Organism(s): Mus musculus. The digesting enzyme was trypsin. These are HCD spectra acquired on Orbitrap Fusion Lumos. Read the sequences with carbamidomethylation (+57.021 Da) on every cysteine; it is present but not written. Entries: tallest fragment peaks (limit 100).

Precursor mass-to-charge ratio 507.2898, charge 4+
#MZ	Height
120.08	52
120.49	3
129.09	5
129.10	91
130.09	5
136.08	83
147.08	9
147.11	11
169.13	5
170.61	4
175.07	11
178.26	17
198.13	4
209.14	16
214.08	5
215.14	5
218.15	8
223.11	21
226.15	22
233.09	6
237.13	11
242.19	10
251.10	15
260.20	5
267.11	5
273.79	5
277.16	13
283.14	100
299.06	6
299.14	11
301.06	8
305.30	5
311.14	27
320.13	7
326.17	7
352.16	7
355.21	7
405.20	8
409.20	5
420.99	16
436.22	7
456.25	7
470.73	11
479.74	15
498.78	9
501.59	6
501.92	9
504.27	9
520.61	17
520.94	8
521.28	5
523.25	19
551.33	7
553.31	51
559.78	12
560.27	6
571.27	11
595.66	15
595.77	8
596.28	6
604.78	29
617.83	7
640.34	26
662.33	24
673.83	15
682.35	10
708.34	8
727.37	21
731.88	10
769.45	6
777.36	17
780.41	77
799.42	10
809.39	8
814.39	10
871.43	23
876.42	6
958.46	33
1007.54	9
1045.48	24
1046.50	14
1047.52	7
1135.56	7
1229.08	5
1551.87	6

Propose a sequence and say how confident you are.
IKPKPVEVQVVTHHMQR
Probability: 99%
Other possibilities: none

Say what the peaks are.
y4 (571.27); y5 (708.34); y6 (809.39); y6 2+ (405.20); y8 (1007.54); y8 2+ (504.27); y10 2+ (617.83); y11 2+ (682.35); y12 2+ (731.88); y13 2+ (780.41); y13 3+ (520.61); y15 3+ (595.66); b2 (242.19); y9-NH3 2+ (559.78); y11-NH3 2+ (673.83)
Likely also present: FYYSSGSSSPTHAK (3+, m/z 506.90): y1 (147.11); y2 (218.15); y3 (355.21); y5 (553.31); y6 (640.34); y7 (727.37); y9 (871.43); y10 (958.46)